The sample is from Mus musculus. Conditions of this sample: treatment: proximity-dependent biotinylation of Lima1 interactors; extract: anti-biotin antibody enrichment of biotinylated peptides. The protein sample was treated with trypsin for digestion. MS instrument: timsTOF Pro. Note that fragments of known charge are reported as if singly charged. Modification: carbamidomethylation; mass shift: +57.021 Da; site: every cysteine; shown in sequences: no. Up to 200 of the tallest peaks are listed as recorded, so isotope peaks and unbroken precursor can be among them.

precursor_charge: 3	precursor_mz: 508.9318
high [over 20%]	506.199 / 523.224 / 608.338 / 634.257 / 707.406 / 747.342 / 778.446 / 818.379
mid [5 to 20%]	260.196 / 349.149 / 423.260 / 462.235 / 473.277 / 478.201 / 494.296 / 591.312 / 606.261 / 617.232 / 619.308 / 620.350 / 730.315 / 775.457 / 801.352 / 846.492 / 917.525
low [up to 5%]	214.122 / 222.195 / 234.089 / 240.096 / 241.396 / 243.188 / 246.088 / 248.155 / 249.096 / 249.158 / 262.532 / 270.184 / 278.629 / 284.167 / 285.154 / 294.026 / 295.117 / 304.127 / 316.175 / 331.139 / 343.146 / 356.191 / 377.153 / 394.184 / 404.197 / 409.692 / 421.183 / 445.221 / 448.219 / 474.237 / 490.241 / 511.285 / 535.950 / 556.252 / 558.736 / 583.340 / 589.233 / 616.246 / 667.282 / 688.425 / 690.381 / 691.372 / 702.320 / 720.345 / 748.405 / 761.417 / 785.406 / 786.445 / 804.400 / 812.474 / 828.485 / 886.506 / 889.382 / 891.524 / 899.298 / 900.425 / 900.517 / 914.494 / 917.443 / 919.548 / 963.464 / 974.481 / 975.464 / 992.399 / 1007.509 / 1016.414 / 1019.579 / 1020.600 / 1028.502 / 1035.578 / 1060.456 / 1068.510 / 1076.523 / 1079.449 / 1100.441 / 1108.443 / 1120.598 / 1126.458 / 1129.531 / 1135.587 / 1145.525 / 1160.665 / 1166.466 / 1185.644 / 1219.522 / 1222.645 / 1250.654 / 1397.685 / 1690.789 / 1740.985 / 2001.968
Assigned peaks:
260.196 y2
423.260 y3
494.296 y4
608.338 y5
707.406 y6
778.446 y7
891.524 y8
1019.579 y9
506.199 b4
634.257 b5
747.342 b6
818.379 b7
409.692 b7^2
917.443 b8
591.312 y5-NH3
690.381 y6-NH3
761.417 y7-NH3
616.246 b5-H2O
617.232 b5-NH3
730.315 b6-NH3
801.352 b7-NH3
900.425 b8-NH3
478.201 a4
606.261 a5
285.154 AVN internal
349.149 NAY internal
356.191 AVNA internal
394.184 QHQ internal
448.219 VNAY internal
462.235 NAYL internal
523.224 EQHQ internal
Possible peptides:
#1 (pyro)-EEQHQLAVNAYLK (75%)
#2 something unlisted (25%)
Precursor neutral mass: 1523.774 Da